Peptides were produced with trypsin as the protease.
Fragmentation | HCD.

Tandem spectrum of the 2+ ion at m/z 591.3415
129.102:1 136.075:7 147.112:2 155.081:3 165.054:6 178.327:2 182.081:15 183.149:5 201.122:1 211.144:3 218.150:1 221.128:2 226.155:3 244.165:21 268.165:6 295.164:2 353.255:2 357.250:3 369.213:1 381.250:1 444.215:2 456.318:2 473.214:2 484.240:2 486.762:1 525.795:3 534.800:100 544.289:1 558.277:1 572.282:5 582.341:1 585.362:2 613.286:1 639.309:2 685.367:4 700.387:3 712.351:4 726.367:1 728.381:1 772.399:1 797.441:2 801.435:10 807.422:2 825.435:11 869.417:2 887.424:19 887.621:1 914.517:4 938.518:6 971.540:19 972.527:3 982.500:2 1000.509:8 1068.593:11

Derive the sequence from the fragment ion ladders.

The neutral mass is 1180.668 Da for the 2+ precursor at m/z 591.3415.

Series: y; read from: C-terminus; start: water plus a proton (19.018):
y1 147.112: +128.094 = K
y2 244.165: +97.053 = P
y3 357.250: +113.085 = L/I
y4 456.318: +99.068 = V
y5 585.362: +129.044 = E
y6 700.387: +115.025 = D
y7 801.435: +101.048 = T
y8 914.517: +113.082 = L/I
y9 971.540: +57.023 = G
y10 1068.593: +97.053 = P
From the end of the y ladder to the whole peptide (MH+): 113.08 = L/I

b series, N-terminal end first, starting from the mass of a proton (1.007):
b2 211.144: +210.137 = a gap consistent with L/I + P
b3 268.165: +57.021 = G
b4 381.250: +113.085 = L/I
b 726.367: +345.117 = an unresolved gap
b 825.435: +99.068 = V
b 938.518: +113.083 = L/I
Delta mass, final b ion to full peptide (MH+ minus water): 225.15 = a gap consistent with K + P

The peptide that matches is IPGLTDEVLPK, with a calculated mass of 1180.670 Da. These steps cannot tell L from I.

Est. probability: 0.99
Interpreted peaks:
  147.112 y1
  244.165 y2
  357.250 y3
  456.318 y4
  585.362 y5
  700.387 y6
  801.435 y7
  914.517 y8
  971.540 y9
  1068.593 y10
  534.800 y10++
  211.144 b2
  268.165 b3
  381.250 b4
  726.367 b7
  825.435 b8
  938.518 b9
  129.102 y1-H2O
  226.155 y2-H2O
  525.795 y10-H2O++
  807.422 b8-H2O
  183.149 a2
  353.255 a4
  797.441 a8
  582.341 parent-H2O++
  155.081 PG internal
  369.213 PGLT internal
  484.240 PGLTD internal
  613.286 PGLTDE internal